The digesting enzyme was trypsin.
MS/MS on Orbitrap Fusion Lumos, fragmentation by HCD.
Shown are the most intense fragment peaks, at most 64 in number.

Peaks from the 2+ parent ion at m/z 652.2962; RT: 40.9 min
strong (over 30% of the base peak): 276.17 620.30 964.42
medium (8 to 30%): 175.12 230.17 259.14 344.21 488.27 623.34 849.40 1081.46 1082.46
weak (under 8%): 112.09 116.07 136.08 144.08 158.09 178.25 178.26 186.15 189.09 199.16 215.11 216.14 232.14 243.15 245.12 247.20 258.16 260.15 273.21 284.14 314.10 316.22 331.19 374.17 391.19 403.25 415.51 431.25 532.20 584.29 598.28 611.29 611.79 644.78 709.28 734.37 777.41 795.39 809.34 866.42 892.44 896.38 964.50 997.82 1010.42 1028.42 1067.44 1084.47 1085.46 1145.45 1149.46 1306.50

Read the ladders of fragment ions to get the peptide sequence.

In neutral form, the 2+ precursor at m/z 652.2962 has a mass of 1302.578 Da.

From the C-terminus, the y series, with water plus one proton (19.018) as its origin:
y1 175.12: +156.10 = R
y2 276.17: +101.05 = T
y3 391.19: +115.02 = D
MH+ - last y ion: 912.40 = a gap (residues unknown)

b series read N-terminus first; origin at a proton (1.007):
b1 344.21: +343.20 = N with the terminal +229.16
b2 431.25: +87.04 = S
b3 488.27: +57.02 = G
b? 1028.42: +540.15 = a gap (residues unknown)
Between the last b ion and the whole peptide (MH+ - H2O): 257.15 = possibly R + T

The complement of y 391.19 lies 425.13 from b 488.27: a gap (residues unknown)

These steps get as far as [TMT6plex]-NSG[425.13 Da]DTR, leaving the gaps open.

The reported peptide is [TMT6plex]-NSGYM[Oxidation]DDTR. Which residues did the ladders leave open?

The gap of 425.13 is YM[Oxidation]D, calculated 425.126.
Total: 1302.571 Da calculated, 1302.578 Da from the precursor.

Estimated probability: 99%
Ion assignments: {"y1": 175.12, "y2": 276.17, "y3": 391.19, "b1": 344.21, "b2": 431.25, "b3": 488.27, "b7": 1028.42, "y1-NH3": 158.09, "y2-H2O": 258.16, "y2-NH3": 259.14, "y3-NH3": 374.17, "y7-CH4SO": 809.34, "b5-CH4SO": 734.37, "b6-CH4SO": 849.40, "b6-NH3": 896.38, "b7-CH4SO": 964.42, "b7-H2O": 1010.42, "a1": 316.22, "a2": 403.25, "p-CH4SO++": 620.30, "imm R-NH3": 112.09, "imm Y": 136.08, "cleaved tag": 230.17}